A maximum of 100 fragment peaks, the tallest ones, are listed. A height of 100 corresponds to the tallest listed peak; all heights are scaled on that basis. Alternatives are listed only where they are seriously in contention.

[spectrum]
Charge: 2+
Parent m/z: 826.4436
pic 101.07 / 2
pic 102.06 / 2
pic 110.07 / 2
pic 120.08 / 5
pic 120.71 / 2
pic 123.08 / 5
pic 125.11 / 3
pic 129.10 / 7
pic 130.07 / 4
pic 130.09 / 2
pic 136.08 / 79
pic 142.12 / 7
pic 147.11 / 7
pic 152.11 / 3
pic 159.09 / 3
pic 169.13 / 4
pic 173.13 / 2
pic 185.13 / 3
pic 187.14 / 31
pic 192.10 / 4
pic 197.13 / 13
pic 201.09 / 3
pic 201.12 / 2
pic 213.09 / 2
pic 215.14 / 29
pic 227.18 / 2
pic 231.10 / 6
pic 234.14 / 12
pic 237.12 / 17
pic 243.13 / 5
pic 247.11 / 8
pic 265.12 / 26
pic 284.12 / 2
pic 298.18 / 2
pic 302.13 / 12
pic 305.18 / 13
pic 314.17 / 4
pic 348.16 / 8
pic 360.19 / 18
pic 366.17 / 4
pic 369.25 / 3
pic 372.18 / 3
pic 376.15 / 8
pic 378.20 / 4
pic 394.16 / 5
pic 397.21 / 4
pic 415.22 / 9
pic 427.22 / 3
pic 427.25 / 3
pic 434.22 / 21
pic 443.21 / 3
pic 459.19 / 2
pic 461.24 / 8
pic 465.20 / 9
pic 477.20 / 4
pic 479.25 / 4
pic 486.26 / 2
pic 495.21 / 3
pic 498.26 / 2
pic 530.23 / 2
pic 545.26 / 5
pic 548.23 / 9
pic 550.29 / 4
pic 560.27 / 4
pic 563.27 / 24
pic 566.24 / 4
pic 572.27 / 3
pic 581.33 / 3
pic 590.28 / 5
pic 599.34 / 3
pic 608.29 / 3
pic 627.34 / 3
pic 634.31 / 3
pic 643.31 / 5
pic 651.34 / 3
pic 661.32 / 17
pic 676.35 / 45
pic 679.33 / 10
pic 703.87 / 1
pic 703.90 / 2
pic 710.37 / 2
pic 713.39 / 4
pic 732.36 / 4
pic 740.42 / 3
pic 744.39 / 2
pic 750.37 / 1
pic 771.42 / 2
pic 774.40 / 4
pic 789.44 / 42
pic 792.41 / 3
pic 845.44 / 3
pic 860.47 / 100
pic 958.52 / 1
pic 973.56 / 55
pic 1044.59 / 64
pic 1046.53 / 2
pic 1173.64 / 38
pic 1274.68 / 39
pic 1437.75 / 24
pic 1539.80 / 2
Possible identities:
1. LTYTEAIAILEEASK, probability 99%
Modified residues: none
Monoisotopic mass: 1650.8716 Da
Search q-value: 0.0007
Order not fixed by the main ion series: L1-T2
Assigned peaks: {"102.06": "immonium E", "129.10": "y1-H2O", "130.09": "y1-NH3", "136.08": "immonium Y", "147.11": "y1", "185.13": "internal-AI", "187.14": "a2", "197.13": "b2-H2O", "201.09": "internal-EA", "213.09": "internal-TE-H2O", "215.14": "b2", "227.18": "internal-IL", "231.10": "internal-TE", "234.14": "y2", "237.12": "internal-TY-CO", "243.13": "internal-LE", "247.11": "internal-TY-H2O", "265.12": "internal-TY", "284.12": "internal-TEA-H2O", "302.13": "internal-TEA", "305.18": "y3", "314.17": "internal-EAI", "348.16": "internal-TYT-H2O", "360.19": "b3-H2O", "366.17": "internal-TYT", "369.25": "internal-AIAI", "372.18": "internal-LEE", "376.15": "internal-YTE-H2O", "378.20": "b3", "394.16": "internal-YTE", "415.22": "internal-TEAI", "427.25": "internal-AILE", "434.22": "y4", "443.21": "internal-LEEA", "461.24": "b4-H2O", "465.20": "internal-YTEA", "479.25": "b4", "495.21": "internal-TYTE", "545.26": "y5-H2O", "563.27": "y5", "590.28": "b5-H2O", "608.29": "b5", "651.34": "a6", "661.32": "b6-H2O", "676.35": "y6", "679.33": "b6", "710.37": "y13-H2O(2+)", "771.42": "y7-H2O", "774.40": "b7-H2O", "789.44": "y7", "792.41": "b7", "845.44": "b8-H2O", "860.47": "y8", "958.52": "b9-H2O", "973.56": "y9", "1044.59": "y10", "1173.64": "y11", "1274.68": "y12", "1437.75": "y13"}

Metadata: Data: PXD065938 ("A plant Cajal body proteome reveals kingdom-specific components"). Biological source: Nicotiana benthamiana. The study isolates plant Cajal bodies from Nicotiana benthamiana leaves by fluorescence-activated nuclei and particle sorting of coilin-GFP-labelled particles and profiles them by label-free proteomics against nuclear input and negative-control samples. TurboID proximity labelling with Cajal body proteins as baits, against free TurboID, complements the isolated proteome. The deposited runs are search-engine peak list partitions, each pooling spectra from all samples of one experiment. Experimental condition: material: leaf; extract: streptavidin-enriched biotinylated proteins; treatment: biotin labelling; method: Q Exactive HF, top7; pooled peak list. Proteolysis was carried out with trypsin. Fragments with a clear isotope pattern were recalculated as singly charged ions.